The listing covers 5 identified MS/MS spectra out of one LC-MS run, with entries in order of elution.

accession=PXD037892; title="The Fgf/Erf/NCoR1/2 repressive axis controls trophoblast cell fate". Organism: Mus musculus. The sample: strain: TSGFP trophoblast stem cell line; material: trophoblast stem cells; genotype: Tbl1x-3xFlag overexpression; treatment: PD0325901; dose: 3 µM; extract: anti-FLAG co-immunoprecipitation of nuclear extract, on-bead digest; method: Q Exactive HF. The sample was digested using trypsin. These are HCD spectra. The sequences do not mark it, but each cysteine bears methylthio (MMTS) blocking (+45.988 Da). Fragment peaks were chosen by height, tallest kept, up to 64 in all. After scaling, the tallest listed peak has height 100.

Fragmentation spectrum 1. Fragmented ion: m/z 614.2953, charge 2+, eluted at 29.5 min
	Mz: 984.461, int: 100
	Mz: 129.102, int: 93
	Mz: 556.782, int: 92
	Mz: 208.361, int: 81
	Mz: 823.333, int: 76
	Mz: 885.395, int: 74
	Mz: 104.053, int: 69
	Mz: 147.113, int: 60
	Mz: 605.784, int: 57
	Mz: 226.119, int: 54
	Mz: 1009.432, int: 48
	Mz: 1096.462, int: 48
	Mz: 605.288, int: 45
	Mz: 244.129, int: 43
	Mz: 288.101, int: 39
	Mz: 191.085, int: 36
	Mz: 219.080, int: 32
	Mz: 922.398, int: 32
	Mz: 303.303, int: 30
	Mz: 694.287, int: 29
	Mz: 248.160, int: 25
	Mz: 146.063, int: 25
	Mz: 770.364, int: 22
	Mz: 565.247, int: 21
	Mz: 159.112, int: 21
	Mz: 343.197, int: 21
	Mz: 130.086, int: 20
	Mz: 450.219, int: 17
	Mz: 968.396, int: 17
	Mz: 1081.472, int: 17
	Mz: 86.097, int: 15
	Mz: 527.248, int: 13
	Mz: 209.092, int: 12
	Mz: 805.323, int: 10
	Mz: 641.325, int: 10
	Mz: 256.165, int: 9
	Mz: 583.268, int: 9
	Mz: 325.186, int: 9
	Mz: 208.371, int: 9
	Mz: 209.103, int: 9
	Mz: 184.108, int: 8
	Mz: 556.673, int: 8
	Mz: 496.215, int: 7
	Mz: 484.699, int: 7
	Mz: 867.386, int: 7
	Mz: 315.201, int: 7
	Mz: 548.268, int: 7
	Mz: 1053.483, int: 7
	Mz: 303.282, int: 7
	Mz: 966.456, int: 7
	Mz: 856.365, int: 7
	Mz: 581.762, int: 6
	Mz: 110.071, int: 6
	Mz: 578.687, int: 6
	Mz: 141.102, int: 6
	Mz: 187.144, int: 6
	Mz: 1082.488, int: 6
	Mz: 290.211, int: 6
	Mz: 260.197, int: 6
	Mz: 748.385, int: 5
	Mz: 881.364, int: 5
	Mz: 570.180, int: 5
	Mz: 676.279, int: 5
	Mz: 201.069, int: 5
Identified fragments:
147.113: y1 +K
260.197: y2 +L
770.364: y7
885.395: y8 +D
984.461: y9 +V
556.782: y10^2+ +K
244.129: b2 +DK
343.197: b3 +V
881.364: b8
968.396: b9 +S
484.699: b9^2+
1081.472: b10 +L
129.102: y1-18
130.086: y1-17
867.386: y8-18
966.456: y9-18
548.268: y10-17^2+
226.119: b2-18
325.186: b3-18
315.201: a3
1053.483: a10
605.288: prec-18^2+
605.784: prec-17^2+
86.097: L/I immonium
Suggested sequence: DKVDETGNSLK, carrying a sodium ion in place of a proton (+21.982 Da) at an undetermined site, probability 0.90
Protein match: DNA topoisomerase 2-alpha (Top2a, Q01320); Taxon: Mus musculus

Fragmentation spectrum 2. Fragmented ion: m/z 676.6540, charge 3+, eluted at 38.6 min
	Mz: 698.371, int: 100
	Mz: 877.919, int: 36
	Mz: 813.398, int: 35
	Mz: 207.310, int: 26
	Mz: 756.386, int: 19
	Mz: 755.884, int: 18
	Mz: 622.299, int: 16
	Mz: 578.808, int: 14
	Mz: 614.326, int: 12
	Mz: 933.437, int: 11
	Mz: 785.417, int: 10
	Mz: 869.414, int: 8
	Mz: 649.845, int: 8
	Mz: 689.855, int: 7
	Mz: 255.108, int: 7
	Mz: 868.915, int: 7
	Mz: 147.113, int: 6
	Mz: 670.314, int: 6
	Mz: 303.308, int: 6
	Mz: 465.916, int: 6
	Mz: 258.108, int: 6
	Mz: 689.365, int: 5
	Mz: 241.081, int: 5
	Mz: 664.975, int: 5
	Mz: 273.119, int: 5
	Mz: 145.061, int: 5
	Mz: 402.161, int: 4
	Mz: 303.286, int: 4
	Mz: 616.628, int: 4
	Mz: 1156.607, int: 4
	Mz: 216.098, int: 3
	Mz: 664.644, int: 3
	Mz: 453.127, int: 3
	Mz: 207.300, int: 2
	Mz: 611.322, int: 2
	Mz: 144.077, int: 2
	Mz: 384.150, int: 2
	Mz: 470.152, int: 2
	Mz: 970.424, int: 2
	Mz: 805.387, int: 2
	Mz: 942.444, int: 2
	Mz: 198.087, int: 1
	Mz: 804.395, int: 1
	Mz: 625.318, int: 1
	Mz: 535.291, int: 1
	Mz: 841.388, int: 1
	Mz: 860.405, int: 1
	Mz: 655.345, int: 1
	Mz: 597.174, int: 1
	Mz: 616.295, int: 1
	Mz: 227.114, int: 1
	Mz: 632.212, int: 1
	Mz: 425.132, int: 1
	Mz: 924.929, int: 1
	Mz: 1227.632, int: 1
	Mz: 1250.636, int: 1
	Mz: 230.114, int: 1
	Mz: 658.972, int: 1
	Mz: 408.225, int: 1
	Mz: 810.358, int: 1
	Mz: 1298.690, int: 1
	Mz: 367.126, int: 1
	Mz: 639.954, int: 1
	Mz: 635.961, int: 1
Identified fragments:
147.113: y1 +K
785.417: y8
535.291: y10^2+ +QR
1156.607: y11 +S
578.808: y11^2+
614.326: y12^2+ +A
1298.690: y13 +A
649.845: y13^2+
698.371: y14^2+ +P
755.884: y15^2+ +D
813.398: y16^2+ +D
877.919: y17^2+ +E
145.061: b2 +GS
273.119: b3 +Q
402.161: b4 +E
632.212: b6 +DD
689.365: y14-18^2+
689.855: y14-17^2+
804.395: y16-18^2+
868.915: y17-18^2+
869.414: y17-17^2+
933.437: y18-17^2+
255.108: b3-18
384.150: b4-18
810.358: b16-18^2+
670.314: prec-18^3+
198.087: int SQ-18
216.098: int SQ
230.114: int AAS
258.108: int QE
611.322: int PAASQR
756.386: y15^2+ M+1
Suggested sequence: GSQEDDPAASQRPPSNSGVK via the M+1 peak, probability 0.99
Bonds covered: 11 of 19; Protein match: Transcription factor 20 (Tcf20, Q9EPQ8); Taxon: Mus musculus

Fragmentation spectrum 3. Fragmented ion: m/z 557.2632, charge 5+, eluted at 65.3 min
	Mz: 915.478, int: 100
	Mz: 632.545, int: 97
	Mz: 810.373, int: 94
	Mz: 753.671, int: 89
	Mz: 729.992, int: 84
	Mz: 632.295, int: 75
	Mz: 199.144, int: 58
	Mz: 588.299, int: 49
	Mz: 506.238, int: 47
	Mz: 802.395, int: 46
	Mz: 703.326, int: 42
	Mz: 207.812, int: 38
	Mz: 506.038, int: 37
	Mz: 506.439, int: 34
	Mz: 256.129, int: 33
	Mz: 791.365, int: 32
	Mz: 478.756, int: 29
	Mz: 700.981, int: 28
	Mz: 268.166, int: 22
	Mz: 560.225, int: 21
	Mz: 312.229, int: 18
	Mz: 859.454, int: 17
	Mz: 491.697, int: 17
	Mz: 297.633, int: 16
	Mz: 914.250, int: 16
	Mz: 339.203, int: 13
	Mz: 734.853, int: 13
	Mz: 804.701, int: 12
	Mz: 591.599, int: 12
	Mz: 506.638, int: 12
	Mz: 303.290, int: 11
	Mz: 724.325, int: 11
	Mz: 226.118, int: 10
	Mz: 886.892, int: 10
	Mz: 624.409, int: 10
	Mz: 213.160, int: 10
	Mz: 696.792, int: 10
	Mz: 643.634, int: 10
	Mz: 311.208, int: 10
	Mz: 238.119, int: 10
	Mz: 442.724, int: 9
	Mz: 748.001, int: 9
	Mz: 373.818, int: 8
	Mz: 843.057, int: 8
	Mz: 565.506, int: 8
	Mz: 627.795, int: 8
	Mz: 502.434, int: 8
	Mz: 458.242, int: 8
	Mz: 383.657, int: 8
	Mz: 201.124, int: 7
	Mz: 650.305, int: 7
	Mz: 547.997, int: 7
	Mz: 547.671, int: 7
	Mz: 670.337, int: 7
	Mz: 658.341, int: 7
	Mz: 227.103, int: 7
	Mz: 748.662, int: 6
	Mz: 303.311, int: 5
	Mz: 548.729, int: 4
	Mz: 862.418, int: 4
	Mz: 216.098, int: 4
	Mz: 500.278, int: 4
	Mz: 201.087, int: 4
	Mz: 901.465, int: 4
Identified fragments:
297.633: y4^2+
383.657: y6^2+ +GD
491.697: y8^2+ +SE
560.225: y9^2+ +H
373.818: y9^3+
696.792: y12^2+ +SSV
886.892: y16^2+
591.599: y16^3+
643.634: y17^3+ +R
700.981: y19^3+ +GD
729.992: y20^3+ +S
753.671: y21^3+ +A
791.365: y22^3+ +L
810.373: y23^3+ +G
506.038: y24^5+ +P
256.129: b3 +SPA
238.119: b3-18
216.098: int ASG
226.118: int APG
268.166: int PGL
339.203: int APGL
506.238: y24^5+ M+1
506.439: y24^5+ M+2
506.638: y24^5+ M+3
Suggested sequence: SPAPGLASGDRPPSVSSVHSEGDCNRR via the M+1 peak, probability 0.99
Bonds covered: 13 of 26; Protein match: Nuclear receptor corepressor 2 (Ncor2, Q9WU42); Taxon: Mus musculus

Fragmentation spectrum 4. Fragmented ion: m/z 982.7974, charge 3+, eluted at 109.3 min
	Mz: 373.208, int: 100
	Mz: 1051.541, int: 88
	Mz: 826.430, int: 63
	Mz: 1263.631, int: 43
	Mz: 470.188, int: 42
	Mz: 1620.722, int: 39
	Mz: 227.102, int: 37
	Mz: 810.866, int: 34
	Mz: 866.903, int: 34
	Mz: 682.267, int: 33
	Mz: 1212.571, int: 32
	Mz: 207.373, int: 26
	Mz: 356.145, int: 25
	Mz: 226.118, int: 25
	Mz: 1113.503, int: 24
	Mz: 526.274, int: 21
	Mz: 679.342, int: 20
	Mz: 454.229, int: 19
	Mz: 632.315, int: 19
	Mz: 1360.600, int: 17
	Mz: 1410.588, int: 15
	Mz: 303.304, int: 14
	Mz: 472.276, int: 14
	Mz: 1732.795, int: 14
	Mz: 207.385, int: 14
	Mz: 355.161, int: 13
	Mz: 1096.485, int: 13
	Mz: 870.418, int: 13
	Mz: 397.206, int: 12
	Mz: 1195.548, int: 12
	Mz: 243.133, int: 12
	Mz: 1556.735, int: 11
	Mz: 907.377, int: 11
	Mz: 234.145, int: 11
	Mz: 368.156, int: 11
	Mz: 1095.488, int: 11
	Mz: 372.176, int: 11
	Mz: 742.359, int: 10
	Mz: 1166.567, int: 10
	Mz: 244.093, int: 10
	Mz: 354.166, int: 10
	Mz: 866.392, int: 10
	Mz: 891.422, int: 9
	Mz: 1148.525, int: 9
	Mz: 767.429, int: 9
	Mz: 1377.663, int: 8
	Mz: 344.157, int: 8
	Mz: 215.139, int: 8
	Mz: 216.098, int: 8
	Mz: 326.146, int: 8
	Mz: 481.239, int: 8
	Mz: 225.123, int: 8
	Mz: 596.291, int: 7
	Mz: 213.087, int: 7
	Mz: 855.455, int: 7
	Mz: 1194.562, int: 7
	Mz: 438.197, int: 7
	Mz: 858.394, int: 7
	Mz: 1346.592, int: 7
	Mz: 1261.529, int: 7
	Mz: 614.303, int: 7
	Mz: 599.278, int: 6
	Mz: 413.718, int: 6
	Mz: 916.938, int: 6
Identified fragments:
373.208: y3 +PEK
472.276: y4 +V
826.430: y7 +PQE
413.718: y7^2+
1051.541: y9 +PQ
526.274: y9^2+
1166.567: y10 +D
632.315: y11^2+ +P
1377.663: y12 +N
1732.795: y15 +PEE
866.903: y15^2+
243.133: b2 +EL
372.176: b3 +E
614.303: b5 +LE
742.359: b6 +Q
870.418: b7 +Q
1113.503: b9 +NE
1212.571: b10 +V
858.394: y15-17^2+
225.123: b2-18
354.166: b3-18
596.291: b5-18
1095.488: b9-18
1096.485: b9-17
1194.562: b10-18
1195.548: b10-17
215.139: a2
213.087: int PD
216.098: int NE-28
226.118: int PQ
227.102: int PE
244.093: int NE
355.161: int PQE
356.145: int PEE
438.197: int PDPQ
454.229: int PQEV
470.188: int PEEN
679.342: int PQPQEV
682.267: int PEENPD
Suggested sequence: ELELEQQNEVPEENPDPQPQEVPEK via the M+2 peak, probability 0.99
Bonds covered: 14 of 24; Protein match: Histone-lysine N-methyltransferase SETD5 (Setd5, Q5XJV7); Taxon: Mus musculus

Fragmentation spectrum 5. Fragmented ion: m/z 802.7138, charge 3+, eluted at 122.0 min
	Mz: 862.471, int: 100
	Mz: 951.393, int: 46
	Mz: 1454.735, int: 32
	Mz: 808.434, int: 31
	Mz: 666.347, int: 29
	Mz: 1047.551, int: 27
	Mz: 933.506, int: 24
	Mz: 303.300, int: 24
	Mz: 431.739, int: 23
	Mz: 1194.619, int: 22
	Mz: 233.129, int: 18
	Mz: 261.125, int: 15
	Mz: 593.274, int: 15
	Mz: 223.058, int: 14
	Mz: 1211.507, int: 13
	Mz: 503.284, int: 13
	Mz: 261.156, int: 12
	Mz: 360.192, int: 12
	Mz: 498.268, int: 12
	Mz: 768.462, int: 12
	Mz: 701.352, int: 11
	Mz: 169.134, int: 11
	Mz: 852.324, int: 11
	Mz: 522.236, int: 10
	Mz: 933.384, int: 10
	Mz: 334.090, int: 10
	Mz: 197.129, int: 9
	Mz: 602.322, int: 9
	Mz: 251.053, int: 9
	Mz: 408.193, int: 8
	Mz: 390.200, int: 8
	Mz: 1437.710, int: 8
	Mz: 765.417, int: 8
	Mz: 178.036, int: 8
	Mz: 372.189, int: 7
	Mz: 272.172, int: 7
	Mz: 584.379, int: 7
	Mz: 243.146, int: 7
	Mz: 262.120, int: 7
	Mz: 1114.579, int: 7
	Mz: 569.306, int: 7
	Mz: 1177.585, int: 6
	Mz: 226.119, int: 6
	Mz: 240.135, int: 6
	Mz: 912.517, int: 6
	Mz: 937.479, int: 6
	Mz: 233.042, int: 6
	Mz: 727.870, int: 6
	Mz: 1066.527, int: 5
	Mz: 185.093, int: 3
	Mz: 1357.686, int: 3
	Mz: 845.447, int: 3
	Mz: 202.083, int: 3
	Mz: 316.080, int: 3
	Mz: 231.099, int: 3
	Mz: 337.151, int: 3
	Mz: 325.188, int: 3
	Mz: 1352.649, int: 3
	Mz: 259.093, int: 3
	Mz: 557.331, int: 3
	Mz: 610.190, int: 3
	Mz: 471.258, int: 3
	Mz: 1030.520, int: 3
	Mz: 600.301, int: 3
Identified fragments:
261.156: y2 +NK
390.200: y3 +E
503.284: y4 +L
666.347: y5 +Y
765.417: y6 +V
862.471: y7 +P
431.739: y7^2+
933.506: y8 +A
1047.551: y9 +N
1194.619: y10 +F
1357.686: y11 +Y
1454.735: y12 +P
727.870: y12^2+
251.053: b2 +CT
610.190: b5 +TEE
852.324: b7 +NK
951.393: b8 +V
1211.507: b10 +PY
243.146: y2-18
372.189: y3-18
845.447: y7-17
1030.520: y9-17
1177.585: y10-17
1437.710: y12-17
233.042: b2-18
334.090: b3-18
933.384: b8-18
223.058: a2
169.134: int VP-28
197.129: int VP
231.099: int TE
233.129: int PY-28
259.093: int EE
261.125: int PY
262.120: int FN
360.192: int VPY
408.193: int PYF
471.258: int ENKV
522.236: int PYFN
593.274: int PYFNA
602.322: int PVYLE
Suggested sequence: CTTEENKVPYFNAPVYLENK via the M+1 peak, probability 0.99
Bonds covered: 14 of 19; Protein match: H/ACA ribonucleoprotein complex subunit 1 (Gar1, Q9CY66); Taxon: Mus musculus